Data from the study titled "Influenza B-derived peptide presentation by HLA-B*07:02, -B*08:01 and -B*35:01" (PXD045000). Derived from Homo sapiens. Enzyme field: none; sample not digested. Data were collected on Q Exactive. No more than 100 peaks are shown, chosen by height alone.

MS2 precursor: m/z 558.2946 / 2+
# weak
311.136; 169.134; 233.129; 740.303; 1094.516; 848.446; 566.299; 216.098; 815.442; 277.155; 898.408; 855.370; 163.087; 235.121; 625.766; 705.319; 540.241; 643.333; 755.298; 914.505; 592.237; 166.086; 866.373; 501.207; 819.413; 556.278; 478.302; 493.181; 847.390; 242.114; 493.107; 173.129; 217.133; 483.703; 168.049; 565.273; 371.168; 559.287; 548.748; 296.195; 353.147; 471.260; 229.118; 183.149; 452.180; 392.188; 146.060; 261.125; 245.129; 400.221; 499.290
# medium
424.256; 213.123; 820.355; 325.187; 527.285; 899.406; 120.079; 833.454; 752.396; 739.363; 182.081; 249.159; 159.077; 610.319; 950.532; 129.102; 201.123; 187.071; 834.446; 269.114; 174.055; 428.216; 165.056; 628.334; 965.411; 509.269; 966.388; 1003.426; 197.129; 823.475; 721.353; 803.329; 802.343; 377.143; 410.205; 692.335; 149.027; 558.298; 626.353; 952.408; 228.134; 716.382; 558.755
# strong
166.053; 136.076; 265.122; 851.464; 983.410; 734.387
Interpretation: VPVQPGSSVVM[+15.9949] - 99%
PTMs: oxidation on M11
Formula: C48H82N12O16S
Monoisotopic mass: 1114.5692 Da
Precursor mass error: +4.8 ppm
Explained intensity: 41%
Protein match: Triokinase/FMN cyclase (TKFC, Q3LXA3)
Residues: 254-264
Annotated peaks: y1 = 166.053, a2 = 169.134, b2 = 197.129, y2-CH4SO = 201.123, internal PGS = 242.114, y2 = 265.122, b3 = 296.195, internal PVQ = 325.187, b4 = 424.256, internal PGSSV = 428.216, internal PGSSVV = 527.285, y7-CH4SO = 628.334, y7 = 692.335, b8-H2O = 734.387, b8 = 752.396, b9-H2O = 833.454, b9-NH3 = 834.446, b9 = 851.464, b10 = 950.532